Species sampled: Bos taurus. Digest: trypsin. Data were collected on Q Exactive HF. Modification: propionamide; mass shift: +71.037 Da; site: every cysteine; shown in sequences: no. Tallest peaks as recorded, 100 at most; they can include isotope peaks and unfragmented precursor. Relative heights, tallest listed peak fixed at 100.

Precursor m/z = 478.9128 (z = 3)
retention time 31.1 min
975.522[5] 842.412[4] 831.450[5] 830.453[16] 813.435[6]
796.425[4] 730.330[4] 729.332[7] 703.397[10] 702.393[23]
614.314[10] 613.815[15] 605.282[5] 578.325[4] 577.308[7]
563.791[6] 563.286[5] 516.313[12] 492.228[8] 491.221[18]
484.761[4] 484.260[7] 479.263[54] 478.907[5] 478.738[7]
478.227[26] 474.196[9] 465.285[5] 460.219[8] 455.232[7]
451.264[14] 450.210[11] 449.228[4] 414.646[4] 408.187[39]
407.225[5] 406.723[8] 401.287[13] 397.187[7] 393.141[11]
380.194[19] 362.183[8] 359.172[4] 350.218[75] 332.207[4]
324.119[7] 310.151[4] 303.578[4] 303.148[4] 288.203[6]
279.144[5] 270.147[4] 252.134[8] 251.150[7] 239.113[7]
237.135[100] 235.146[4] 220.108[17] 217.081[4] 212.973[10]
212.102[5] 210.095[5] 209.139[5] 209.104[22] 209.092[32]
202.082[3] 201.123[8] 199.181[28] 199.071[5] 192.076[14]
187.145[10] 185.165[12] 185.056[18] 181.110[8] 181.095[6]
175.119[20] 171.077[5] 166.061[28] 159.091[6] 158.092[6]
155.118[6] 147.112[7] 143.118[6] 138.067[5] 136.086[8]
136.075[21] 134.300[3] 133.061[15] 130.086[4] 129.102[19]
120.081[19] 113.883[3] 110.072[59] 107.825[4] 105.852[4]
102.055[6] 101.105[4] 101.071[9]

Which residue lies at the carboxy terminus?
Arginine, R.

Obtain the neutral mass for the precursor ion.
1433.717 Da, found by subtracting 1.00728 from the m/z and multiplying the difference by 3.

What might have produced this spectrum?
AHTSAHQWDLLR, very strong

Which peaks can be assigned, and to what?
- imm. Q, 101.071
- imm. H, 110.072
- y1-NH3, 158.092
- imm. W, 159.091
- y1, 175.119
- a2, 181.110
- b2, 209.104
- y2, 288.203
- b6^2+, 303.148
- b3, 310.151
- b4, 397.187
- y3, 401.287
- y6-H2O^2+, 406.723
- y6-H2O^2+ iso1, 407.225
- b5-H2O, 450.210
- y11^3+, 455.232
- b8^2+, 460.219
- y7^2+, 484.260
- y7^2+ iso1, 484.761
- y4, 516.313
- y9^2+, 563.286
- y9^2+ iso1, 563.791
- b6, 605.282
- y10^2+, 613.815
- y10^2+ iso1, 614.314
- y5, 702.393
- y5 iso1, 703.397
- y6-NH3, 813.435
- y6, 830.453
- y6 iso1, 831.450